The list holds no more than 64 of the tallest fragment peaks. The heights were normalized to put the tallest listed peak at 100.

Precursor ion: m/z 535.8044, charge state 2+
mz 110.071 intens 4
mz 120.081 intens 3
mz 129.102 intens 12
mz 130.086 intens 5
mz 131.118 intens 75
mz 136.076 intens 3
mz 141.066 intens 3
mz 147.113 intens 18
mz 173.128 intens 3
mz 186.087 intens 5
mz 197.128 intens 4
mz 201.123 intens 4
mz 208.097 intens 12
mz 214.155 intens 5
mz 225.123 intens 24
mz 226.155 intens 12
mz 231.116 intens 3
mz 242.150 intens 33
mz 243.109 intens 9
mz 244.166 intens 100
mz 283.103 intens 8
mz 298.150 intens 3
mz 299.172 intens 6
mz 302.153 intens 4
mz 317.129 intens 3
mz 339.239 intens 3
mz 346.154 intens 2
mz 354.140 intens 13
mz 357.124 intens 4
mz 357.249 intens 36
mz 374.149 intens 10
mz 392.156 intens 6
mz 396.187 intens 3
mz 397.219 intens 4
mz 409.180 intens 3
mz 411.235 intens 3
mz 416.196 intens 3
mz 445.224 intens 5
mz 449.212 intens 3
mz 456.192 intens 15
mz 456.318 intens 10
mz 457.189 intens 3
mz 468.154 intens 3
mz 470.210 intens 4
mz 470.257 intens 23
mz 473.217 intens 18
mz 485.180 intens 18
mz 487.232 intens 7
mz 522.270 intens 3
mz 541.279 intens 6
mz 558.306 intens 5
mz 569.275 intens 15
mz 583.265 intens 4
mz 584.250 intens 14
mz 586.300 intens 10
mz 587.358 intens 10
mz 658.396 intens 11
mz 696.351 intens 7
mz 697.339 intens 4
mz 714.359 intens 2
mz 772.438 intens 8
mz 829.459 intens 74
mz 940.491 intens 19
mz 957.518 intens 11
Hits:
1) LQGNAMVLPK - tentative, 50%
2) IQGNAMVLPK - tentative, 50%
Mass alone cannot separate the I and L versions.
Peak annotations (first sequence):
147.113 y1
244.166 y2
357.249 y3
456.318 y4
587.358 y5
658.396 y6
772.438 y7
829.459 y8
957.518 y9
242.150 b2
299.172 b3
714.359 b7
129.102 y1-H2O
130.086 y1-NH3
226.155 y2-H2O
339.239 y3-H2O
940.491 y9-NH3
225.123 b2-NH3
396.187 b4-NH3
696.351 b7-H2O
697.339 b7-NH3
214.155 a2
186.087 int QG
231.116 int MV
243.109 int GNA
302.153 int AMV
317.129 int NAM
374.149 int GNAM
416.196 int NAMV

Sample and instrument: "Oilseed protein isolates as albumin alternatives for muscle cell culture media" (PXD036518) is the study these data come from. Sample details: organism: Brassica napus; material: rapeseed protein isolate; extract: alkaline extraction, acid precipitation, soluble at pH 7.2, ultrafiltration 3 kDa. Peptides were generated by digestion with trypsin. Peptides were fragmented with HCD and the spectra were recorded on Orbitrap Exploris 480.